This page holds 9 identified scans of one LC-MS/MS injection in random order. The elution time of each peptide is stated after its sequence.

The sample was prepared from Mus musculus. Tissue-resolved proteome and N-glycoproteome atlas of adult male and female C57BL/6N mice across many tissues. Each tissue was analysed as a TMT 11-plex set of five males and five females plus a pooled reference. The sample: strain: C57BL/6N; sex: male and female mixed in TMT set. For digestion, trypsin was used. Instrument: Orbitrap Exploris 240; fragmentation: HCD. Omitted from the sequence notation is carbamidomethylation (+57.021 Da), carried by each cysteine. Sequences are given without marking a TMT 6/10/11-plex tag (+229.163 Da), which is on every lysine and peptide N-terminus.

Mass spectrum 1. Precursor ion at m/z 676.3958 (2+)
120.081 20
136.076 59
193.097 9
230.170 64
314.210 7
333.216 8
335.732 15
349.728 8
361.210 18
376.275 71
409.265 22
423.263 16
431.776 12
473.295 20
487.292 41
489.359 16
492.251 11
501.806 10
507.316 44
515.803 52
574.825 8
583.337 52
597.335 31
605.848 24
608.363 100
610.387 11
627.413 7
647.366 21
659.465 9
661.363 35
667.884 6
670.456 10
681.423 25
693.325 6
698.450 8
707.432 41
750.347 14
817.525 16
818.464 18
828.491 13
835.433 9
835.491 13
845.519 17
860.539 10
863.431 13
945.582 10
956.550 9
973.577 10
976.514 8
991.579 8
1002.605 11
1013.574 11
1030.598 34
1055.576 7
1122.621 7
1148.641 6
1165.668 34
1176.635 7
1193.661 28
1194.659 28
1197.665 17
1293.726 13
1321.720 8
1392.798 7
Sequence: MMSNGILK [0.99]
Matched peaks:
120.081 20 = unassigned
136.076 59 = unassigned
193.097 9 = unassigned
230.170 64 = intact tag
314.210 7 = unassigned
333.216 8 = a1
335.732 15 = unassigned
349.728 8 = unassigned
361.210 18 = b1
376.275 71 = y1
409.265 22 = unassigned
423.263 16 = unassigned
431.776 12 = unassigned
473.295 20 = unassigned
487.292 41 = y7-18^2
489.359 16 = y2
492.251 11 = b2
501.806 10 = unassigned
507.316 44 = unassigned
515.803 52 = unassigned
574.825 8 = unassigned
583.337 52 = unassigned
597.335 31 = unassigned
605.848 24 = unassigned
608.363 100 = unassigned
610.387 11 = unassigned
627.413 7 = unassigned
647.366 21 = unassigned
659.465 9 = y4
661.363 35 = unassigned
667.884 6 = precursor-17^2
670.456 10 = unassigned
681.423 25 = unassigned
693.325 6 = b4
698.450 8 = unassigned
707.432 41 = unassigned
750.347 14 = b5
817.525 16 = unassigned
818.464 18 = unassigned
828.491 13 = unassigned
835.433 9 = a6
835.491 13 = unassigned
845.519 17 = unassigned
860.539 10 = y6
863.431 13 = b6
945.582 10 = unassigned
956.550 9 = unassigned
973.577 10 = y7-18
976.514 8 = b7
991.579 8 = y7
1002.605 11 = unassigned
1013.574 11 = unassigned
1030.598 34 = unassigned
1055.576 7 = unassigned
1122.621 7 = unassigned
1148.641 6 = unassigned
1165.668 34 = unassigned
1176.635 7 = unassigned
1193.661 28 = unassigned
1194.659 28 = unassigned
1197.665 17 = unassigned
1293.726 13 = unassigned
1321.720 8 = unassigned
1392.798 7 = unassigned
Further peaks fit a co-eluting peptide: RLQAFQGYQVTMK (3+, m/z 676.72): 507.316 (y2), 608.363 (y3), 627.413 (b3), 698.450 (b4), 707.432 (y4), 835.491 (y5), 845.519 (b5), 1030.598 (b7), 1055.576 (y7), 1193.661 (b8), 1321.720 (b9)
Elution time: 48.2 minutes

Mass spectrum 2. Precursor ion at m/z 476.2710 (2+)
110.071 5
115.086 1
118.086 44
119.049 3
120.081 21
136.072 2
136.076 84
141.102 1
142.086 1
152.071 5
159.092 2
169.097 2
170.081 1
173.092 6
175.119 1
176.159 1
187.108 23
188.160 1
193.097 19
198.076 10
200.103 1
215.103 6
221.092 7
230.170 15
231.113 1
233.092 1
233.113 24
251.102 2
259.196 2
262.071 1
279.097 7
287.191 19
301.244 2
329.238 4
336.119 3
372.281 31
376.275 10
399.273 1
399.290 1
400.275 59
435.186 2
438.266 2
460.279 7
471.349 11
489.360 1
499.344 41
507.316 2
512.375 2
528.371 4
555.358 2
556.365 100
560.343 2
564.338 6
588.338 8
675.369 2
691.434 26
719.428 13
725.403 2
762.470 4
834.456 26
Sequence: GIVGYDV [0.99]
Matched peaks:
110.071 5 = unassigned
115.086 1 = unassigned
118.086 44 = y1
119.049 3 = unassigned
120.081 21 = unassigned
136.072 2 = unassigned
136.076 84 = imm(Y)
141.102 1 = unassigned
142.086 1 = unassigned
152.071 5 = unassigned
159.092 2 = unassigned
169.097 2 = unassigned
170.081 1 = unassigned
173.092 6 = unassigned
175.119 1 = unassigned
176.159 1 = unassigned
187.108 23 = unassigned
188.160 1 = unassigned
193.097 19 = internal-GY-28
198.076 10 = unassigned
200.103 1 = unassigned
215.103 6 = y2-18
221.092 7 = internal-GY
230.170 15 = intact tag
231.113 1 = unassigned
233.092 1 = unassigned
233.113 24 = y2
251.102 2 = internal-YD-28
259.196 2 = a1
262.071 1 = unassigned
279.097 7 = internal-YD
287.191 19 = b1
301.244 2 = unassigned
329.238 4 = unassigned
336.119 3 = internal-GYD
372.281 31 = a2
376.275 10 = unassigned
399.273 1 = unassigned
399.290 1 = unassigned
400.275 59 = b2
435.186 2 = y4-18
438.266 2 = unassigned
460.279 7 = unassigned
471.349 11 = a3
489.360 1 = unassigned
499.344 41 = b3
507.316 2 = unassigned
512.375 2 = unassigned
528.371 4 = a4
555.358 2 = unassigned
556.365 100 = b4
560.343 2 = unassigned
564.338 6 = unassigned
588.338 8 = unassigned
675.369 2 = unassigned
691.434 26 = a5
719.428 13 = b5
725.403 2 = unassigned
762.470 4 = unassigned
834.456 26 = b6
Elution time: 49.2 minutes

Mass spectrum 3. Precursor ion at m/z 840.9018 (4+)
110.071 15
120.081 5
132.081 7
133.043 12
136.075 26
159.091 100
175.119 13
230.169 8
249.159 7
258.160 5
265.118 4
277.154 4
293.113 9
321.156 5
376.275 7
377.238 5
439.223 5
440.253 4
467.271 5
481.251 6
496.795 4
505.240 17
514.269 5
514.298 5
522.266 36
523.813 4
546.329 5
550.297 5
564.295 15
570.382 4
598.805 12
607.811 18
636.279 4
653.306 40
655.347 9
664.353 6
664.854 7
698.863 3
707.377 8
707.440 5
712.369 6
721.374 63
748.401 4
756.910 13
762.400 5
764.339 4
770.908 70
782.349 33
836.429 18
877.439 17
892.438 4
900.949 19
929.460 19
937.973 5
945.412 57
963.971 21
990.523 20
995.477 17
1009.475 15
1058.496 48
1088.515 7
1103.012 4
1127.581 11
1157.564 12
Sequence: FHFSEIHSLNVMEGCWVLYEMPSYR [0.99]
Matched peaks:
110.071 15 = imm(H)
120.081 5 = imm(F)
132.081 7 = unassigned
133.043 12 = imm(C(cam))
136.075 26 = imm(Y)
159.091 100 = imm(W)
175.119 13 = y1
230.169 8 = intact tag
249.159 7 = internal-LY-28
258.160 5 = unassigned
265.118 4 = internal-YE-28
277.154 4 = internal-LY
293.113 9 = internal-YE
321.156 5 = y2-17
376.275 7 = unassigned
377.238 5 = b1
439.223 5 = b5^2
440.253 4 = unassigned
467.271 5 = unassigned
481.251 6 = b10^3
496.795 4 = unassigned
505.240 17 = y4-17
514.269 5 = b11^3
514.298 5 = b2
522.266 36 = y4
523.813 4 = unassigned
546.329 5 = unassigned
550.297 5 = unassigned
564.295 15 = b7^2
570.382 4 = unassigned
598.805 12 = b8-18^2
607.811 18 = b8^2
636.279 4 = y5-17
653.306 40 = y5
655.347 9 = b9-18^2
664.353 6 = b9^2
664.854 7 = b9^2 M+1
698.863 3 = unassigned
707.377 8 = unassigned
707.440 5 = unassigned
712.369 6 = b10-18^2
721.374 63 = b10^2
748.401 4 = b4
756.910 13 = unassigned
762.400 5 = b11-17^2
764.339 4 = y6-18
770.908 70 = b11^2
782.349 33 = y6
836.429 18 = b12^2
877.439 17 = b5
892.438 4 = b13-17^2
900.949 19 = b13^2
929.460 19 = b14^2
937.973 5 = unassigned
945.412 57 = y7
963.971 21 = unassigned
990.523 20 = b6
995.477 17 = unassigned
1009.475 15 = b15^2
1058.496 48 = y8
1088.515 7 = unassigned
1103.012 4 = unassigned
1127.581 11 = b7
1157.564 12 = y9
Elution time: 73.9 minutes

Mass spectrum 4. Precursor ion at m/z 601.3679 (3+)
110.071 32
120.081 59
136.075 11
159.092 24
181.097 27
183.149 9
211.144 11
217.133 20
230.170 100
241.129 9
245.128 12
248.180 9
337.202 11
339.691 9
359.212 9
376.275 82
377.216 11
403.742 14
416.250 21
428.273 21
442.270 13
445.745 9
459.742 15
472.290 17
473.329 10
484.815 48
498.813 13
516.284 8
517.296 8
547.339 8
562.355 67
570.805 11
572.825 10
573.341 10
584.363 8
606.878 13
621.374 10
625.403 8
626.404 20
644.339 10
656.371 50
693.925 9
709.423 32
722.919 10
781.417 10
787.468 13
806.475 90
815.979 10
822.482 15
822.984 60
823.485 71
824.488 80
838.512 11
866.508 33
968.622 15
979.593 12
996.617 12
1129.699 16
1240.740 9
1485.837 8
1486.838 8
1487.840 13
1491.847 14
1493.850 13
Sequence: WTRPLLPFWK [0.99]
Matched peaks:
110.071 32 = unassigned
120.081 59 = imm(F)
136.075 11 = unassigned
159.092 24 = imm(W)
181.097 27 = unassigned
183.149 9 = internal-PL-28
211.144 11 = internal-PL
217.133 20 = internal-PF-28
230.170 100 = intact tag
241.129 9 = unassigned
245.128 12 = internal-PF
248.180 9 = unassigned
337.202 11 = b3^2
339.691 9 = unassigned
359.212 9 = unassigned
376.275 82 = y1
377.216 11 = b4-17^2
403.742 14 = y4^2
416.250 21 = b1
428.273 21 = unassigned
442.270 13 = b5^2
445.745 9 = unassigned
459.742 15 = unassigned
472.290 17 = unassigned
473.329 10 = unassigned
484.815 48 = unassigned
498.813 13 = b6^2
516.284 8 = unassigned
517.296 8 = b2
547.339 8 = b7^2
562.355 67 = y2
570.805 11 = unassigned
572.825 10 = unassigned
573.341 10 = unassigned
584.363 8 = unassigned
606.878 13 = unassigned
621.374 10 = unassigned
625.403 8 = unassigned
626.404 20 = unassigned
644.339 10 = unassigned
656.371 50 = b3-17
693.925 9 = y9^2
709.423 32 = y3
722.919 10 = unassigned
781.417 10 = unassigned
787.468 13 = unassigned
806.475 90 = y4
815.979 10 = unassigned
822.482 15 = unassigned
822.984 60 = unassigned
823.485 71 = unassigned
824.488 80 = unassigned
838.512 11 = unassigned
866.508 33 = b5-17
968.622 15 = a6
979.593 12 = b6-17
996.617 12 = b6
1129.699 16 = y7
1240.740 9 = b8
1485.837 8 = unassigned
1486.838 8 = unassigned
1487.840 13 = unassigned
1491.847 14 = unassigned
1493.850 13 = unassigned
Elution time: 71.3 minutes

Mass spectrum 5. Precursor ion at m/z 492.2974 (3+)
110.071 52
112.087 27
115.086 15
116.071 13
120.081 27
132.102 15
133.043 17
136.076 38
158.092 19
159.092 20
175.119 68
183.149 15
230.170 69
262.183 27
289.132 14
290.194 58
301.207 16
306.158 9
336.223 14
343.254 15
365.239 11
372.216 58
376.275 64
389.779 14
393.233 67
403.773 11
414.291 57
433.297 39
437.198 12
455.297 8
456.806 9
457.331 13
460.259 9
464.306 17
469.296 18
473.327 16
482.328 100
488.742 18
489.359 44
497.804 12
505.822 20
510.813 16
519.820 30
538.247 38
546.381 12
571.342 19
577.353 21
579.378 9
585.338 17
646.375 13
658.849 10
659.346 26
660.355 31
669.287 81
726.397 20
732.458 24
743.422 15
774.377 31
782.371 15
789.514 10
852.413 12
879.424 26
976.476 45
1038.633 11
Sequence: RLEDWLGK [0.95]
Matched peaks:
110.071 52 = unassigned
112.087 27 = imm(R-17)
115.086 15 = unassigned
116.071 13 = unassigned
120.081 27 = unassigned
132.102 15 = unassigned
133.043 17 = unassigned
136.076 38 = unassigned
158.092 19 = unassigned
159.092 20 = imm(W)
175.119 68 = unassigned
183.149 15 = unassigned
230.170 69 = intact tag
262.183 27 = unassigned
289.132 14 = unassigned
290.194 58 = unassigned
301.207 16 = unassigned
306.158 9 = unassigned
336.223 14 = unassigned
343.254 15 = unassigned
365.239 11 = unassigned
372.216 58 = b4^2
376.275 64 = y1
389.779 14 = unassigned
393.233 67 = unassigned
403.773 11 = unassigned
414.291 57 = unassigned
433.297 39 = y2
437.198 12 = unassigned
455.297 8 = unassigned
456.806 9 = unassigned
457.331 13 = unassigned
460.259 9 = unassigned
464.306 17 = unassigned
469.296 18 = unassigned
473.327 16 = unassigned
482.328 100 = b2-17
488.742 18 = unassigned
489.359 44 = unassigned
497.804 12 = unassigned
505.822 20 = unassigned
510.813 16 = unassigned
519.820 30 = unassigned
538.247 38 = unassigned
546.381 12 = y3
571.342 19 = unassigned
577.353 21 = unassigned
579.378 9 = unassigned
585.338 17 = unassigned
646.375 13 = unassigned
658.849 10 = unassigned
659.346 26 = unassigned
660.355 31 = unassigned
669.287 81 = unassigned
726.397 20 = b4-17
732.458 24 = y4
743.422 15 = b4
774.377 31 = unassigned
782.371 15 = unassigned
789.514 10 = unassigned
852.413 12 = unassigned
879.424 26 = unassigned
976.476 45 = unassigned
1038.633 11 = unassigned
Elution time: 52.1 minutes

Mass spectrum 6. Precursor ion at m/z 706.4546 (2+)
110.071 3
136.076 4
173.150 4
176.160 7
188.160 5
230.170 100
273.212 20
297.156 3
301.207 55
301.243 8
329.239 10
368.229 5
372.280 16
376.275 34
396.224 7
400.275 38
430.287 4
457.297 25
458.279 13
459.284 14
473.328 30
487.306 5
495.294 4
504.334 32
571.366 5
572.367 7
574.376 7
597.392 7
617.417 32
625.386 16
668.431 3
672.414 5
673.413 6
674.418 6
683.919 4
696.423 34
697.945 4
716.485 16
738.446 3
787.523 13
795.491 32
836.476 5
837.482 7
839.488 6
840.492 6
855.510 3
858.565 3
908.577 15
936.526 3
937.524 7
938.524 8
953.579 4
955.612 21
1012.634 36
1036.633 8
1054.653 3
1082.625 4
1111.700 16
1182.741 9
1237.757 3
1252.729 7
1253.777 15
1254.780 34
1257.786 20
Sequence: AVGPAAVIQK [0.99]
Matched peaks:
110.071 3 = unassigned
136.076 4 = unassigned
173.150 4 = unassigned
176.160 7 = unassigned
188.160 5 = unassigned
230.170 100 = intact tag
273.212 20 = a1
297.156 3 = internal-GPAA
301.207 55 = b1
301.243 8 = unassigned
329.239 10 = unassigned
368.229 5 = unassigned
372.280 16 = a2
376.275 34 = y1
396.224 7 = unassigned
400.275 38 = b2
430.287 4 = unassigned
457.297 25 = b3
458.279 13 = unassigned
459.284 14 = unassigned
473.328 30 = unassigned
487.306 5 = y2-17
495.294 4 = unassigned
504.334 32 = y2
571.366 5 = unassigned
572.367 7 = unassigned
574.376 7 = unassigned
597.392 7 = a5
617.417 32 = y3
625.386 16 = b5
668.431 3 = a6
672.414 5 = unassigned
673.413 6 = unassigned
674.418 6 = unassigned
683.919 4 = unassigned
696.423 34 = b6
697.945 4 = precursor-17^2
716.485 16 = y4
738.446 3 = unassigned
787.523 13 = y5
795.491 32 = b7
836.476 5 = unassigned
837.482 7 = unassigned
839.488 6 = unassigned
840.492 6 = unassigned
855.510 3 = unassigned
858.565 3 = y6
908.577 15 = b8
936.526 3 = unassigned
937.524 7 = unassigned
938.524 8 = unassigned
953.579 4 = unassigned
955.612 21 = y7
1012.634 36 = y8
1036.633 8 = b9
1054.653 3 = unassigned
1082.625 4 = unassigned
1111.700 16 = y9
1182.741 9 = unassigned
1237.757 3 = unassigned
1252.729 7 = unassigned
1253.777 15 = unassigned
1254.780 34 = unassigned
1257.786 20 = unassigned
Further peaks fit a co-eluting peptide: VEITYTPK (2+, m/z 704.93): 458.279 (b2), 473.328 (y2), 571.366 (b3), 574.376 (y3), 672.414 (b4), 936.526 (b6)
Elution time: 44.0 minutes

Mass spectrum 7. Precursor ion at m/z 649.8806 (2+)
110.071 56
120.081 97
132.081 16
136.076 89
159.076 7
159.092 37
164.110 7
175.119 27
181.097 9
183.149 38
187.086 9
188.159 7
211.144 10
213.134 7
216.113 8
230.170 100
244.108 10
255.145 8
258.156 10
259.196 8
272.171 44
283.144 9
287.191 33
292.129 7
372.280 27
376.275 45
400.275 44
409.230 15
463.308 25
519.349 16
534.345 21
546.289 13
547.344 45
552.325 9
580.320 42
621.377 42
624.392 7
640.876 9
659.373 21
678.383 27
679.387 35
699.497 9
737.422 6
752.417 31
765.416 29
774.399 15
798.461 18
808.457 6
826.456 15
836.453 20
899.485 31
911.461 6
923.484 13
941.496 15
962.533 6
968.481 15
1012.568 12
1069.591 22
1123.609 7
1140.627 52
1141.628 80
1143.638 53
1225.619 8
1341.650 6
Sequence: GLFMSASK [0.99]
Matched peaks:
110.071 56 = unassigned
120.081 97 = imm(F)
132.081 16 = unassigned
136.076 89 = unassigned
159.076 7 = unassigned
159.092 37 = unassigned
164.110 7 = unassigned
175.119 27 = unassigned
181.097 9 = unassigned
183.149 38 = unassigned
187.086 9 = unassigned
188.159 7 = unassigned
211.144 10 = unassigned
213.134 7 = unassigned
216.113 8 = unassigned
230.170 100 = intact tag
244.108 10 = unassigned
255.145 8 = unassigned
258.156 10 = unassigned
259.196 8 = a1
272.171 44 = unassigned
283.144 9 = unassigned
287.191 33 = b1
292.129 7 = unassigned
372.280 27 = a2
376.275 45 = y1
400.275 44 = b2
409.230 15 = unassigned
463.308 25 = y2
519.349 16 = a3
534.345 21 = y3
546.289 13 = unassigned
547.344 45 = b3
552.325 9 = unassigned
580.320 42 = unassigned
621.377 42 = y4
624.392 7 = unassigned
640.876 9 = precursor-18^2
659.373 21 = unassigned
678.383 27 = b4
679.387 35 = unassigned
699.497 9 = unassigned
737.422 6 = a5
752.417 31 = y5
765.416 29 = b5
774.399 15 = unassigned
798.461 18 = unassigned
808.457 6 = a6
826.456 15 = unassigned
836.453 20 = b6
899.485 31 = y6
911.461 6 = unassigned
923.484 13 = b7
941.496 15 = unassigned
962.533 6 = unassigned
968.481 15 = unassigned
1012.568 12 = y7
1069.591 22 = unassigned
1123.609 7 = unassigned
1140.627 52 = unassigned
1141.628 80 = unassigned
1143.638 53 = unassigned
1225.619 8 = unassigned
1341.650 6 = unassigned
Elution time: 48.8 minutes

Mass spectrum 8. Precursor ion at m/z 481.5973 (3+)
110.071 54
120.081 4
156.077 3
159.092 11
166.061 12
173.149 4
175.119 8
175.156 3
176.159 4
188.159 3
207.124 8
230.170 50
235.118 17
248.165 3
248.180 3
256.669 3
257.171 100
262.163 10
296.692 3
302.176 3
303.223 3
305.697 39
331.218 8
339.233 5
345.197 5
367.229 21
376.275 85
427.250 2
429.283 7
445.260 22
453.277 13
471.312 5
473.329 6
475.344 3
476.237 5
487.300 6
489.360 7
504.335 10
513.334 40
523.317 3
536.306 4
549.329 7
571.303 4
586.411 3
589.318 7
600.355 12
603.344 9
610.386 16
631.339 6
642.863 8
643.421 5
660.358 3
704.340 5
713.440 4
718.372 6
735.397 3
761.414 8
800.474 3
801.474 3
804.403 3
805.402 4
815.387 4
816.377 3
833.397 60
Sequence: TNWSDPHK [0.99]
Matched peaks:
110.071 54 = imm(H)
120.081 4 = unassigned
156.077 3 = unassigned
159.092 11 = imm(W)
166.061 12 = unassigned
173.149 4 = unassigned
175.119 8 = unassigned
175.156 3 = unassigned
176.159 4 = unassigned
188.159 3 = unassigned
207.124 8 = internal-PH-28
230.170 50 = intact tag
235.118 17 = internal-PH
248.165 3 = unassigned
248.180 3 = unassigned
256.669 3 = unassigned
257.171 100 = y2^2
262.163 10 = unassigned
296.692 3 = unassigned
302.176 3 = unassigned
303.223 3 = a1
305.697 39 = y3^2
331.218 8 = b1
339.233 5 = unassigned
345.197 5 = unassigned
367.229 21 = unassigned
376.275 85 = y1
427.250 2 = b2-18
429.283 7 = unassigned
445.260 22 = b2
453.277 13 = unassigned
471.312 5 = unassigned
473.329 6 = unassigned
475.344 3 = unassigned
476.237 5 = unassigned
487.300 6 = unassigned
489.360 7 = unassigned
504.335 10 = unassigned
513.334 40 = y2
523.317 3 = unassigned
536.306 4 = unassigned
549.329 7 = unassigned
571.303 4 = unassigned
586.411 3 = unassigned
589.318 7 = unassigned
600.355 12 = unassigned
603.344 9 = a3
610.386 16 = y3
631.339 6 = b3
642.863 8 = unassigned
643.421 5 = unassigned
660.358 3 = unassigned
704.340 5 = unassigned
713.440 4 = unassigned
718.372 6 = b4
735.397 3 = unassigned
761.414 8 = unassigned
800.474 3 = unassigned
801.474 3 = unassigned
804.403 3 = unassigned
805.402 4 = a5
815.387 4 = b5-18
816.377 3 = b5-17
833.397 60 = b5
Elution time: 29.7 minutes

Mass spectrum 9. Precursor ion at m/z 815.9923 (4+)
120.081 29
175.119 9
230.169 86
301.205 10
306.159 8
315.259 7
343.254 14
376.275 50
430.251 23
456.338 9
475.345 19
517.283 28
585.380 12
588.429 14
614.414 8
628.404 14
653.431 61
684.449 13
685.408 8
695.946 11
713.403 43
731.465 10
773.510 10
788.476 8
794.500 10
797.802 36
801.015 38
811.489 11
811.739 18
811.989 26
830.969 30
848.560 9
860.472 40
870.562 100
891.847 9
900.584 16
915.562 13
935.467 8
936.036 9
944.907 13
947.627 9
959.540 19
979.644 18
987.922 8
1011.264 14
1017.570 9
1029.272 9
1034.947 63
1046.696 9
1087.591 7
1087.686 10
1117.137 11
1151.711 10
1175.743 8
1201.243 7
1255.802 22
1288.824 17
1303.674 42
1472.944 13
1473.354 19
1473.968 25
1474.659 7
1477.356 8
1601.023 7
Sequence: AESPVFVQTDKPIYKPGQIVK [0.99]
Matched peaks:
120.081 29 = imm(F)
175.119 9 = unassigned
230.169 86 = intact tag
301.205 10 = b1
306.159 8 = unassigned
315.259 7 = unassigned
343.254 14 = unassigned
376.275 50 = y1
430.251 23 = b2
456.338 9 = unassigned
475.345 19 = y2
517.283 28 = b3
585.380 12 = unassigned
588.429 14 = y3
614.414 8 = y7^2
628.404 14 = unassigned
653.431 61 = y11^3
684.449 13 = unassigned
685.408 8 = a5
695.946 11 = y8^2
713.403 43 = b5
731.465 10 = internal-KPIY
773.510 10 = y5
788.476 8 = unassigned
794.500 10 = unassigned
797.802 36 = b15^3
801.015 38 = y10^2
811.489 11 = precursor-18^4
811.739 18 = precursor-17^4
811.989 26 = precursor-17^4 M+1
830.969 30 = b11^2
848.560 9 = unassigned
860.472 40 = b6
870.562 100 = y6
891.847 9 = b18^3
900.584 16 = unassigned
915.562 13 = y18^3
935.467 8 = unassigned
936.036 9 = b13^2
944.907 13 = unassigned
947.627 9 = unassigned
959.540 19 = b7
979.644 18 = y11^2
987.922 8 = unassigned
1011.264 14 = unassigned
1017.570 9 = b14^2
1029.272 9 = unassigned
1034.947 63 = unassigned
1046.696 9 = unassigned
1087.591 7 = b8
1087.686 10 = y13^2
1117.137 11 = unassigned
1151.711 10 = y14^2
1175.743 8 = unassigned
1201.243 7 = y15^2
1255.802 22 = unassigned
1288.824 17 = unassigned
1303.674 42 = b10
1472.944 13 = unassigned
1473.354 19 = unassigned
1473.968 25 = unassigned
1474.659 7 = unassigned
1477.356 8 = unassigned
1601.023 7 = y10
Further peaks fit a co-eluting peptide: ILEVVKDK (2+, m/z 816.04): 456.338 (b2), 585.380 (b3), 684.449 (b4), 848.560 (y3), 947.627 (y4), 1046.696 (y5), 1175.743 (y6), 1255.802 (b7), 1288.824 (y7)
Elution time: 53.1 minutes